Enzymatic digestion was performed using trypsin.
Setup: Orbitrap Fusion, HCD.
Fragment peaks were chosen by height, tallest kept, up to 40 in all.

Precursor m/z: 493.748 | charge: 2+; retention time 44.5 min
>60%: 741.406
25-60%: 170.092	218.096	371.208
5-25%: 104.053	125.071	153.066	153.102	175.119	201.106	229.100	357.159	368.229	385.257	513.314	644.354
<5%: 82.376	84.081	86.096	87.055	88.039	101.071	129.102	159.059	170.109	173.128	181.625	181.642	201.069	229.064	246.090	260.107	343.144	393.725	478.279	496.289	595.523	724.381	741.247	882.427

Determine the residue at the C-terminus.
Arginine, symbol R.

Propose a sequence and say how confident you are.
  NMPMQPLR (0.99)

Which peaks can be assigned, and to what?
741.406,y(6)
218.096,a(2)
371.208,y(6)++
644.354,y(5)
385.257,y(3)
513.314,y(4)
201.106,int(MP-CO)
357.159,int(PMQ)
229.100,int(MP)
104.053,imm. M
175.119,y(1)
368.229,y(3)-NH3
86.096,imm. L/I
246.090,b(2)
724.381,y(6)-NH3
496.289,y(4)-NH3
101.071,imm. Q
87.055,a(1)
229.064,b(2)-NH3
343.144,b(3)
260.107,int(MQ)

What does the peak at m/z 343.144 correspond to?
m/z 343.144 is identified as b(3), representing the first 3 residues (NMP), charge 1+.

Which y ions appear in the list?
y1, y3, y4, y5 and y6.

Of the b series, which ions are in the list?
b2 and b3.

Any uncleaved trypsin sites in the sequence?
Zero missed sites.